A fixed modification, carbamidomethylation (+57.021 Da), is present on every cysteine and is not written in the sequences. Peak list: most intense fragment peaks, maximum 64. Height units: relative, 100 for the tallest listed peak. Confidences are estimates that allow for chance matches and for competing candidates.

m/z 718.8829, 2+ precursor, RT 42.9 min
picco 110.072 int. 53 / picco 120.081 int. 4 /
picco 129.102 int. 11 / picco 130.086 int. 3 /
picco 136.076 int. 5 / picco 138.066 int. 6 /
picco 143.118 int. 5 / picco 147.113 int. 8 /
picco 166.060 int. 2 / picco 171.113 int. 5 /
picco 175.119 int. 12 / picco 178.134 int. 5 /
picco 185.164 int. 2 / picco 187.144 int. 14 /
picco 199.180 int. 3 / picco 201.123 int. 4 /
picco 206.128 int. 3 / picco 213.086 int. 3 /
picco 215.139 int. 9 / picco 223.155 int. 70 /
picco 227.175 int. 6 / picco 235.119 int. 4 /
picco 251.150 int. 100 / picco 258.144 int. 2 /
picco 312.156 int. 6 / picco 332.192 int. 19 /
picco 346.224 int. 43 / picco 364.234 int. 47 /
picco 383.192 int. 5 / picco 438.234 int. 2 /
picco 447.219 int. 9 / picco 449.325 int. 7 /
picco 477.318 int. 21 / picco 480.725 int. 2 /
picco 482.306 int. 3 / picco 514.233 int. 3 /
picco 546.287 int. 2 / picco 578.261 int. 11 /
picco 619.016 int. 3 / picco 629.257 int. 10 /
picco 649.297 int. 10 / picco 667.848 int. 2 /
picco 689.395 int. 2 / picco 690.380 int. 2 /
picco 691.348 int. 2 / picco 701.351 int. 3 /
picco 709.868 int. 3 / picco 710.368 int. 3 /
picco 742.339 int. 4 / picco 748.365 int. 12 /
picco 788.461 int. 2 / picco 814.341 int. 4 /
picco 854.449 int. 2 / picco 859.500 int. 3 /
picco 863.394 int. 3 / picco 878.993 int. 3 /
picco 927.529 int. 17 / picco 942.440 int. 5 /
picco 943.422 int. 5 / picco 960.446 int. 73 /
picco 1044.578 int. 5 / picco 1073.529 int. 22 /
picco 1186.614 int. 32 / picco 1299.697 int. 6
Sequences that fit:
1. HLIIPDVAMDGQK (firm)
Formula: C63H105N17O19S; Share of listed intensity explained: 83%; Bond coverage: 11 of 12; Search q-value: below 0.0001; From protein: Probable adenylyltransferase/sulfurtransferase MoeZ (moeB, Q0RD00); Taxon: Frankia alni; Measured neutral mass: 1435.751 Da; Residues whose order the peaks leave open: G11-Q12
Peaks accounted for: 147.113 (y1); 332.192 (y3); 447.219 (y4); 578.261 (y5); 649.297 (y6); 748.365 (y7); 863.394 (y8); 960.446 (y9); 480.725 (y9++); 1073.529 (y10); 1186.614 (y11); 1299.697 (y12); 251.150 (b2); 364.234 (b3); 477.318 (b4); 689.395 (b6); 788.461 (b7); 859.500 (b8); 129.102 (y1-H2O); 130.086 (y1-NH3); 258.144 (y2-NH3); 942.440 (y9-H2O); 943.422 (y9-NH3); 346.224 (b3-H2O); 223.155 (a2); 449.325 (a4); 710.368 (precursor-NH3++); 143.118 (int(VA-CO)); 171.113 (int(VA)); 199.180 (int(LI-CO)); 213.086 (int(PD)); 227.175 (int(LI)); 312.156 (int(PDV)); 383.192 (int(PDVA)); 514.233 (int(PDVAM)); 629.257 (int(PDVAMD)); 110.072 (immonium H)

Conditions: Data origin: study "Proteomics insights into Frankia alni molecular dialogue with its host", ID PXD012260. The sample under study is from Frankia alni ACN14a. Experimental condition: strain: ACN14a. The digest was prepared with trypsin. The data come from Q Exactive.